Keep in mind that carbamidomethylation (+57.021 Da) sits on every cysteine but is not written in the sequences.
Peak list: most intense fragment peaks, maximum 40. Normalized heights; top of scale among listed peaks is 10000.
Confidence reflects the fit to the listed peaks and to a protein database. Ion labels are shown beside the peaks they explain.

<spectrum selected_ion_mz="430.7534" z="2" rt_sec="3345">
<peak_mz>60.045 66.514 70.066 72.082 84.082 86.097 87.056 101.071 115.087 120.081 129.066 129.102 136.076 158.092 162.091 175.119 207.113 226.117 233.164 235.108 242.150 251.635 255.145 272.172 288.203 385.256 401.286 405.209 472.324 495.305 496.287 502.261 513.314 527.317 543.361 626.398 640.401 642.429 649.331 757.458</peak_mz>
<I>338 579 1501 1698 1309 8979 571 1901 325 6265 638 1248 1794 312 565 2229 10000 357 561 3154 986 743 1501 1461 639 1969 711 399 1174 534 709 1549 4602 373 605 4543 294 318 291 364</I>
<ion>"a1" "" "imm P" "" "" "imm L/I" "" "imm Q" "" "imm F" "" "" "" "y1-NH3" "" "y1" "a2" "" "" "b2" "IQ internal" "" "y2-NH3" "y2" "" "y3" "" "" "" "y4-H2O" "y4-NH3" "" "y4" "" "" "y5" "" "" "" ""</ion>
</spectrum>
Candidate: SFIQLPR
Reliability: 99%
Modified residues: none | Calculated mass: 859.4916 Da | Matched intensity: 75% | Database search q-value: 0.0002
Apparently also in the isolation window: GAYDKDVAALLR [z=3] - b2 129.066, y2 288.203, y3 401.286, y4 472.324, y5 543.361, y6 642.429, y7 757.458

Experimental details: Organism: Myxococcus xanthus DK 1622. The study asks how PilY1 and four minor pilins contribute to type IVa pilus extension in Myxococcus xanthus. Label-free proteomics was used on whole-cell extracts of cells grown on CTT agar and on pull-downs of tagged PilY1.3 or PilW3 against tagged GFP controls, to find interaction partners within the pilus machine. Recorded for this sample: strain: DK1622 derivative. Cleavage enzyme: trypsin. Spectra were acquired on Q Exactive.